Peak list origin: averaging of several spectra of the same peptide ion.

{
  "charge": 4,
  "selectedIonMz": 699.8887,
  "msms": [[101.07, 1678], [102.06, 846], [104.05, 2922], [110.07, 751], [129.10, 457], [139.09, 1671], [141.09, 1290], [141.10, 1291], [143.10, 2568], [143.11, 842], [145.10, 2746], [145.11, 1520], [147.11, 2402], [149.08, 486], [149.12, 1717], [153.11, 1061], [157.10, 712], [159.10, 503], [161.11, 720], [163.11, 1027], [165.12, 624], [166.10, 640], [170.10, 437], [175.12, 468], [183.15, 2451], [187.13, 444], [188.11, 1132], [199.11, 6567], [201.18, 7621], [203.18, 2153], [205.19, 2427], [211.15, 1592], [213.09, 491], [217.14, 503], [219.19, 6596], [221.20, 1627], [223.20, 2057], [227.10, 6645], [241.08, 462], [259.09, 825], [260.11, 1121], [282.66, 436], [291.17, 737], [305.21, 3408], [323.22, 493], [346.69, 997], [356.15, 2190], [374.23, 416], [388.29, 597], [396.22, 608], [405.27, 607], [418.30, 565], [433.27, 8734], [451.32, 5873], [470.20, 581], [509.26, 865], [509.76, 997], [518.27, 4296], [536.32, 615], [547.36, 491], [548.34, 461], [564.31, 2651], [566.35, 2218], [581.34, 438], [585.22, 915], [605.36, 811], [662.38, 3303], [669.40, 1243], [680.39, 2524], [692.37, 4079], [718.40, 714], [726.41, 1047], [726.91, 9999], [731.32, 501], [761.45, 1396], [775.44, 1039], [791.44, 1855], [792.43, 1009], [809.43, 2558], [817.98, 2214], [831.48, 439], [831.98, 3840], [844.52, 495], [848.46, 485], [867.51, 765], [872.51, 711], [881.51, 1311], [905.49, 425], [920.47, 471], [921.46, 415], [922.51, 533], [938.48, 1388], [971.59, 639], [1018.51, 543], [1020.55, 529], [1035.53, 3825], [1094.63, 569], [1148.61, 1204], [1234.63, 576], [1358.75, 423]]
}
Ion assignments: y_1 +K[iTRAQ8plex] 451.32 | y_2 +D 566.35 | y_3 +N 680.39 | y_4 +E 809.43 | y_5 +E 938.48 | y_6 +P 1035.53 | y_6^2 518.27 | b_1 +[iTRAQ8plex]-Q 433.27 | b_2 +M 564.31 | b_3 +Q 692.37 | b_4 +V 791.44 | b_5 +G 848.46 | b_6 +G 905.49 | b_7^2 +K[iTRAQ8plex] 669.40 | b_8^2 +D 726.91 | b_9^2 +P 775.44 | b_10^2 +L 831.98 | b_11^2 +V 881.51 | y_2-18 548.34 | y_3-18 662.38 | y_5-18 920.47 | y_5-17 921.46 | y_6-17 1018.51 | y_6-18^2 509.26 | y_6-17^2 509.76 | b_8-17^2 718.40 | b_11-18^2 872.51 | a_1 405.27 | a_2 536.32 | VG-28 internal 129.10 | VG internal 157.10 | PL-28 internal 183.15 | PE-28 internal 199.11 | PL internal 211.15 | DP internal 213.09 | PE internal 227.10 | EE-18 internal 241.08 | EE internal 259.09 | MQ internal 260.11 | PEE internal 356.15 | GGK[iTRAQ8plex] internal 547.36 | PEEND internal 585.22 | GK[iTRAQ8plex]D internal 605.36 | imm(Q) 101.07 | imm(E) 102.06 | imm(M) 104.05 | tag ion 305.21 | b_4 13C 792.43
Peptide: [iTRAQ8plex]-QMQVGGK[iTRAQ8plex]DPLVPEENDK[iTRAQ8plex]
Assignment confidence: 99%
PTMs: an iTRAQ 8-plex tag on the N-terminus, an iTRAQ 8-plex tag on K7 and an iTRAQ 8-plex tag on K17; Chemical formula: C100[13C]21H202N31[15N]3O38S; Bond coverage: 16 of 16; Source protein: DNA-directed RNA polymerase subunit omega (rpoZ, P0A800); Location: 29-45; Organism: Escherichia coli; Order not fixed by the main ion series: none

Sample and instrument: In terms of species, the sample is from Escherichia coli. Fragmentation type: HCD.